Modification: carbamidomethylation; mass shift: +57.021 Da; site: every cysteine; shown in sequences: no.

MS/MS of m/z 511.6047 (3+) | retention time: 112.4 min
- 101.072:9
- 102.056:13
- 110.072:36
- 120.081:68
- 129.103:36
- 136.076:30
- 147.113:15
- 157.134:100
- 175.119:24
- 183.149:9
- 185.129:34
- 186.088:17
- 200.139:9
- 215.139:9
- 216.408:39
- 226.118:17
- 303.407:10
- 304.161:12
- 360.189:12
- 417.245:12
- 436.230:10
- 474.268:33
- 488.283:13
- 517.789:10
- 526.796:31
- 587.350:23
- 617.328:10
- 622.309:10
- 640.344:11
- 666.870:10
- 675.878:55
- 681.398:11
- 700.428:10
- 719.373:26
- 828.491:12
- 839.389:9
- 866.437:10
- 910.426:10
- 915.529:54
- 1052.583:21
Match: no peptide assigned
Neutral mass: 1531.792 Da
Some peaks fit a peptide that may have been co-isolated: ALANIHSQLLGLER (3+, m/z 512.30): y1 175.119, b2 185.129, y2 304.161, y3 417.245, y4 474.268, y5 587.350, y7 828.491, y8 915.529, y9 1052.583

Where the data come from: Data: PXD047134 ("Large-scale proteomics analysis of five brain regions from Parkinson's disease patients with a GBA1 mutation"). Sample species: Homo sapiens. Recorded for this sample: material: brain tissue; clinical group: idiopathic Parkinson's disease. The protease used was trypsin. Instrument: Q Exactive HF (fragmentation by HCD).